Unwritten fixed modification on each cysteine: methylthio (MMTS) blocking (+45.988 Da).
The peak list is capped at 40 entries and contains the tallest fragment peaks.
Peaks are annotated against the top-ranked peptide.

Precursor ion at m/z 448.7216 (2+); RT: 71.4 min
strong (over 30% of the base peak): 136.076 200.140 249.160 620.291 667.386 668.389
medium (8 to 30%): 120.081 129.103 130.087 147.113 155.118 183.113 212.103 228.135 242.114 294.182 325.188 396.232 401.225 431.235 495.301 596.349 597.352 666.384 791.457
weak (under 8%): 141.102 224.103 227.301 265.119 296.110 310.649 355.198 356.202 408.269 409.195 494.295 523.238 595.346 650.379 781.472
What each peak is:
  147.113 y(1) +K
  296.110 y(2) +C
  409.195 y(3) +I
  523.238 y(4) +N
  620.291 y(5) +P
  310.649 y(5)^2
  129.103 y(1)-18
  130.087 y(1)-17
  356.202 b(3)-18
  249.160 a(2)
  325.188 LPN internal
  136.076 Y immonium
Peptide: YLPNICK
Conf.: almost certain, 99%
Modifications: only the fixed ones; Theoretical neutral mass: 895.4296 Da; Share of listed intensity explained: 32%; Precursor neutral mass: 895.429 Da

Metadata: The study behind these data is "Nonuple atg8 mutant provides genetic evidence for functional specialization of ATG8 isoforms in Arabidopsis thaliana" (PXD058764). The biological source of the sample is Arabidopsis thaliana. Sample conditions: strain: Col-0; material: seedlings, 7-day-old; extract: streptavidin pull-down of biotinylated proteins, on-bead trypsin digest. Peptides were produced with trypsin as the protease. Fragmentation was carried out by HCD, with Orbitrap Exploris 480 as the instrument.